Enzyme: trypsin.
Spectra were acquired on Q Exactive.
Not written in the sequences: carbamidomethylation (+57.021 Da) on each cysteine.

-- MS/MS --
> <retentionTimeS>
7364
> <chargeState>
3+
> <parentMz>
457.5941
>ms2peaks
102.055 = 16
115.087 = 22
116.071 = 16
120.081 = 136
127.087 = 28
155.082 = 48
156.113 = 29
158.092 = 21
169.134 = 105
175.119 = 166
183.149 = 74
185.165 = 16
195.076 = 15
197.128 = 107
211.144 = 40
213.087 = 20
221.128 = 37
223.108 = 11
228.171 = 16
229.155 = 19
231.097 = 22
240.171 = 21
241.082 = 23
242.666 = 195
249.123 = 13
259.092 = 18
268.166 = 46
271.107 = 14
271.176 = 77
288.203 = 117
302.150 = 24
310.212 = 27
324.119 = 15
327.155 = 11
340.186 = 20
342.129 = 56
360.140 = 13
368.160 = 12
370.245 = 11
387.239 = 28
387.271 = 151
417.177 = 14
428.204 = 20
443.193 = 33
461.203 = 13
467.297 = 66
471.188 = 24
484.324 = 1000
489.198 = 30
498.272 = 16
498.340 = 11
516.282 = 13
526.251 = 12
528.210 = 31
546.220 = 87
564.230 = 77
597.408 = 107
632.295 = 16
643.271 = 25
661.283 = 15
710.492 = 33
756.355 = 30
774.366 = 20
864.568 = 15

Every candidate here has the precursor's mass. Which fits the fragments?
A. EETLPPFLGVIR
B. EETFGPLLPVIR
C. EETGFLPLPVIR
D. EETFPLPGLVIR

Candidate B.

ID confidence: near certain
Marked peaks:
102.055,a1
120.081,Imm-F
127.087,internal-GP-CO
155.082,internal-GP
158.092,y1-NH3
169.134,internal-PV-CO
175.119,y1
183.149,internal-PL-CO
197.128,internal-PV
211.144,internal-PL
221.128,internal-TF-CO
231.097,a2
241.082,b2-H2O
242.666,y4²⁺
249.123,internal-TF
259.092,b2
268.166,internal-GPL
271.176,y2-NH3
288.203,y2
302.150,internal-FGP
310.212,internal-LPV
342.129,b3-H2O
360.140,b3
370.245,y3-NH3
387.271,y3
467.297,y4-NH3
484.324,y4
489.198,b4-H2O
546.220,b5-H2O
564.230,b5
597.408,y5
643.271,b6-H2O
661.283,b6
710.492,y6
756.355,b7-H2O
774.366,b7
864.568,y8